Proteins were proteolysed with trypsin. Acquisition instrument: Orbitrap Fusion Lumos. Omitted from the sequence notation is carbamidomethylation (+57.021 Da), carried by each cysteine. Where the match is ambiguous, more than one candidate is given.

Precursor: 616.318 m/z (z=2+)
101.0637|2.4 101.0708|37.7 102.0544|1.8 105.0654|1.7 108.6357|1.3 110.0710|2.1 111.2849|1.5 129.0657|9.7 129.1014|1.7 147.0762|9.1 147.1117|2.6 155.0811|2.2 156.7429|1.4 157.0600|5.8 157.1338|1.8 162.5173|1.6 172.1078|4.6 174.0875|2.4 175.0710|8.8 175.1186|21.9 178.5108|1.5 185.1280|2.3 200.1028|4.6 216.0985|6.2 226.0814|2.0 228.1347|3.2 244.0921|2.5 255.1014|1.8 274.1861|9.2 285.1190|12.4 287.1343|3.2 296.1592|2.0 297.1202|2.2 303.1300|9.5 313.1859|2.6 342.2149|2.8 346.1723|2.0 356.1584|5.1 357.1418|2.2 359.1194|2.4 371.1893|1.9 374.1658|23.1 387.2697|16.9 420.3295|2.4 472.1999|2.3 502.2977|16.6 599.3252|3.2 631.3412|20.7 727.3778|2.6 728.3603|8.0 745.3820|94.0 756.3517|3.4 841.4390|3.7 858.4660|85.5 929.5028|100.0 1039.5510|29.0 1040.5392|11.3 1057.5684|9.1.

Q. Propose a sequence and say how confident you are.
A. SSQALNEDIVR, 99%

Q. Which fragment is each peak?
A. 101.0708 = immonium Q | 102.0544 = immonium E | 147.0762 = a2 | 157.0600 = b2-H2O | 157.1338 = internal AL-CO | 172.1078 = internal QA-CO | 175.0710 = b2 | 175.1186 = y1 | 185.1280 = internal AL | 200.1028 = internal QA | 216.0985 = internal SQ | 226.0814 = internal NE-H2O | 228.1347 = internal LN | 244.0921 = internal NE | 274.1861 = y2 | 285.1190 = b3-H2O | 287.1343 = internal SQA | 303.1300 = b3 | 313.1859 = internal QAL | 346.1723 = a4 | 356.1584 = b4-H2O | 357.1418 = b4-NH3 | 359.1194 = internal NED | 374.1658 = b4 | 387.2697 = y3 | 472.1999 = internal LNED | 502.2977 = y4 | 631.3412 = y5 | 727.3778 = y6-H2O | 728.3603 = y6-NH3 | 745.3820 = y6 | 841.4390 = y7-NH3 | 858.4660 = y7 | 929.5028 = y8 | 1039.5510 = y9-H2O | 1040.5392 = y9-NH3 | 1057.5684 = y9

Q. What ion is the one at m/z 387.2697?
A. The signal at m/z 387.2697 is annotated y3: the last 3 residues (IVR), charge 1+.

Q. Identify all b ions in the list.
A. b2, b3 and b4.

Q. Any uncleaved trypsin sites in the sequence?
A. The peptide contains none.